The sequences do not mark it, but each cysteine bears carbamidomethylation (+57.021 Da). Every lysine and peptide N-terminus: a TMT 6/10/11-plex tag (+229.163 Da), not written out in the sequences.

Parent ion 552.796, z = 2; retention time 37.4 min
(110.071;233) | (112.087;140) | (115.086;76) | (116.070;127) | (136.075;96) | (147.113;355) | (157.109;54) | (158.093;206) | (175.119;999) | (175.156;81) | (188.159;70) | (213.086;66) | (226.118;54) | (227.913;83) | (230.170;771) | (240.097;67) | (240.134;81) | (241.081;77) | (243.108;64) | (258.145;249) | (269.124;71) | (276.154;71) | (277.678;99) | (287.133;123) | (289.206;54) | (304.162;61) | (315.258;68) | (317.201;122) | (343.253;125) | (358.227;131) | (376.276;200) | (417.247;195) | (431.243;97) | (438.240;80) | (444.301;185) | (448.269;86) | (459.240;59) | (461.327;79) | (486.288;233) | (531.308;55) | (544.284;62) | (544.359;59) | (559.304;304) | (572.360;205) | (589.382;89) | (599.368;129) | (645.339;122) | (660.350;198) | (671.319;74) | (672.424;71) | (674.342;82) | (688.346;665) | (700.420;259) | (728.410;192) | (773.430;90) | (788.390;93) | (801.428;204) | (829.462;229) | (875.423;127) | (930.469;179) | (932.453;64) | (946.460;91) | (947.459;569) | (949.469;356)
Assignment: SNQELER (99%)
Molecular formula: C42[13C]4H78N13[15N]O17 | Explained intensity: 45% | Backbone bonds with an ion: 6 of 6 | Protein match: Thyroid receptor-interacting protein 11 (TRIP11, Q15643) | Location: 1577-1583 | Taxon: Homo sapiens | Measured neutral mass: 1103.577 Da | Residues the ladder does not order: none
Peaks accounted for: 112.09 -> Imm-R-17; 157.11 -> y1-18; 158.09 -> y1-17; 175.12 -> y1; 230.17 -> tag ion; 287.13 -> y2-17; 289.21 -> a1; 304.16 -> y2; 317.20 -> b1; 417.25 -> y3; 431.24 -> b2; 531.31 -> a3; 544.28 -> prec-17^2; 559.30 -> b3; 660.35 -> a4; 671.32 -> b4-17; 674.34 -> y5; 688.35 -> b4; 773.43 -> a5; 788.39 -> y6; 801.43 -> b5; 930.47 -> b6

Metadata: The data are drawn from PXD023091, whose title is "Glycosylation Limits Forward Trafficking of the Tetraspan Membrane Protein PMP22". Sample species: Homo sapiens. Protein digestion was performed with trypsin. Frag. method: HCD.